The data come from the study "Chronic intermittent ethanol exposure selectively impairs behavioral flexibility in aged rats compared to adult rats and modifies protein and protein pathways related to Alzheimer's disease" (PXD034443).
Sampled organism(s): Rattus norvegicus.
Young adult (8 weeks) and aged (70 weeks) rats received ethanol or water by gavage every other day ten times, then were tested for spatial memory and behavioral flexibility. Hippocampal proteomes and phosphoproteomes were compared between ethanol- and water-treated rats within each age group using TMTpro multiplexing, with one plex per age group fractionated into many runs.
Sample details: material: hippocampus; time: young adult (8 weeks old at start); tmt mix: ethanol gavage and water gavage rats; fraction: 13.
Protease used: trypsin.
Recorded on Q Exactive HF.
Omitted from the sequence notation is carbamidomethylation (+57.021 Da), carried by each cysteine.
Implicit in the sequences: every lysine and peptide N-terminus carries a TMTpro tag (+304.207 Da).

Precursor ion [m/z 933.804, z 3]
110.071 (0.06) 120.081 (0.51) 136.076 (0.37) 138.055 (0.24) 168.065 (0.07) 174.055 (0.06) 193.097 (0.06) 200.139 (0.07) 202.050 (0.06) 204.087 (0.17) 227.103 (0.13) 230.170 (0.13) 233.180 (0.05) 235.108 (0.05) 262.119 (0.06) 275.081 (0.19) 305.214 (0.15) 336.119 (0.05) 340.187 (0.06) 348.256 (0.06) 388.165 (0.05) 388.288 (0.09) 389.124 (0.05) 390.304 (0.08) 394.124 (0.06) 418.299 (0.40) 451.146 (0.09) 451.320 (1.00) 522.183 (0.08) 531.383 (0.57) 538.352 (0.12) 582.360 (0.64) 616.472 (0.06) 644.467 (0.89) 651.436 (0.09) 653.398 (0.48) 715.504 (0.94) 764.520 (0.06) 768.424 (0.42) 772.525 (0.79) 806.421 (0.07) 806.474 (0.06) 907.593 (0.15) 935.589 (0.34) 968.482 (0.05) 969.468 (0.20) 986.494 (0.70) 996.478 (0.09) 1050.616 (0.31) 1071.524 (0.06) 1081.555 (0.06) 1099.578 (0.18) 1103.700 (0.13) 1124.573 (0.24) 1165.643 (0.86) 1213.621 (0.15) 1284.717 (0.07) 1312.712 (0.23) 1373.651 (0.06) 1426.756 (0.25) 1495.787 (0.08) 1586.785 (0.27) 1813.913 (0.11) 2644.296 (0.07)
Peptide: LLLAGYDDFNCNIW(diox)DAMK, 0.90
Modifications: dioxidation on W14
Calculated mass: 2798.3905 Da
Explained intensity: 82%
Backbone bonds with an ion: 17 of 17
Source protein: Guanine nucleotide-binding protein G(I)/G(S)/G(T) subunit beta-2 (Gnb2, P54313)
Residues: 284-301
Fragment assignments:
451.320	y1+
715.504	b4+
644.467	b3+
1165.643	b8+
772.525	b5+
986.494	y5+
582.360	y2+
531.383	b2+
120.081	immonium F
653.398	y3+
768.424	y4+
418.299	b1+
136.076	immonium Y
935.589	b6+
1050.616	b7+
1586.785	b11+
1426.756	b10+
1312.712	b9+
969.468	y5-NH3+
275.081	internal NC
1099.578	y6+
907.593	a6+
1213.621	y7+
305.214	intact tag
1813.913	b13+
451.146	internal GYDD
390.304	a1+
1284.717	a9+
1373.651	y8+
394.124	internal YDD
616.472	a3+
262.119	internal FN
968.482	y5-H2O+
389.124	internal NCN
336.119	internal GYD
388.165	internal CNI